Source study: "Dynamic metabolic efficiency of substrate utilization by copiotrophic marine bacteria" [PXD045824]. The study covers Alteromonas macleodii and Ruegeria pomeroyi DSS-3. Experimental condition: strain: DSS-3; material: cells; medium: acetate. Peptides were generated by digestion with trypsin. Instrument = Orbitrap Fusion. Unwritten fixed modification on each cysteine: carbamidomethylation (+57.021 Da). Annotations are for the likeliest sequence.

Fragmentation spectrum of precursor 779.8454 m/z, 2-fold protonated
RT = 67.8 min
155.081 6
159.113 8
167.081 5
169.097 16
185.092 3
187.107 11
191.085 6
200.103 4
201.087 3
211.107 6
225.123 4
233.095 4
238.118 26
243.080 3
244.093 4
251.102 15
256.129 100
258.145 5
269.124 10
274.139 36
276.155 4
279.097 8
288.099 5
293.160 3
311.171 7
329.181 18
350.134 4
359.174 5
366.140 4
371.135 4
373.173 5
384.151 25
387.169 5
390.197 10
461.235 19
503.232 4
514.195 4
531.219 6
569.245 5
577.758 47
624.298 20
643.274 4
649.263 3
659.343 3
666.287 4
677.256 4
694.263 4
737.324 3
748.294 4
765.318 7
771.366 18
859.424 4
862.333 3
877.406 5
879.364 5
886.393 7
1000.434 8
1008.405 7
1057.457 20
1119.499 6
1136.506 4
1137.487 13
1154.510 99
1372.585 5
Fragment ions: y2 at 276.16; y3 at 390.20; y4 at 461.24; y5 at 624.30; y6 at 771.37; y7 at 886.39; y8 at 1000.43; y9 at 1057.46; y10 at 1154.51; y10 2+ at 577.76; y11 2+ at 643.27; y12 at 1372.59; b2 at 187.11; b3 at 274.14; y2-H2O at 258.15; y3-NH3 at 373.17; y10-H2O at 1136.51; y10-NH3 at 1137.49; y10-NH3 2+ at 569.25; b2-H2O at 169.10; b3-H2O at 256.13; b4-H2O at 387.17; a2 at 159.11; internal PG at 155.08; internal NE at 244.09; internal PGN at 269.12; internal PGND at 384.15; internal PGNDF at 531.22
Candidate: VSSMPGNDFYANEK
Estimated confidence: high, 99%
Mods: none; Theoretical neutral mass: 1557.6770 Da; Precursor mass error: -0.5 ppm; Intensity explained: 72%; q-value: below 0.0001; Protein's organism: Ruegeria pomeroyi